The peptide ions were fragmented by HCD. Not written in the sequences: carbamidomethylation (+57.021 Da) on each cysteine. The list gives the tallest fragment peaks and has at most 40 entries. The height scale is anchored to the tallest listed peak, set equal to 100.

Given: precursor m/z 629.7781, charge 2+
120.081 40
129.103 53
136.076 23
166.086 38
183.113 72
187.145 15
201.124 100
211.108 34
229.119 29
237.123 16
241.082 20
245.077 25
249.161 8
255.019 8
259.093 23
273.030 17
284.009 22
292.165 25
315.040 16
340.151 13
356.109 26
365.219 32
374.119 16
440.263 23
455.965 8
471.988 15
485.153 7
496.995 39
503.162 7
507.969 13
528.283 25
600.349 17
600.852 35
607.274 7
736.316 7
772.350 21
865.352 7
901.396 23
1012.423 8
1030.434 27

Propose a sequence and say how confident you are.
EVEEDEYKAF [99%]

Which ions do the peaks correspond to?
a2+ (201.124); imm(F) (120.081); y1+ (166.086); b2-H2O+ (211.108); y3+ (365.219); b2+ (229.119); y8+ (1030.434); internal EED-H2O (356.109); internal ED (245.077); internal YK (292.165); y4+ (528.283); internal EE (259.093); y7+ (901.396); imm(Y) (136.076); y6+ (772.350); internal EE-H2O (241.082); internal EED (374.119); y2+ (237.123); b3-H2O+ (340.151); y8-H2O+ (1012.423); internal EEDE (503.162)

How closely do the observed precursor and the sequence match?
Against the calculated m/z of 629.7773, the error is +1.2 ppm.

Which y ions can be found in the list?
y1, y2, y3, y4, y6, y7 and y8.

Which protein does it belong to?
Endoplasmin (HSP90B1, P14625), residues 349 to 358.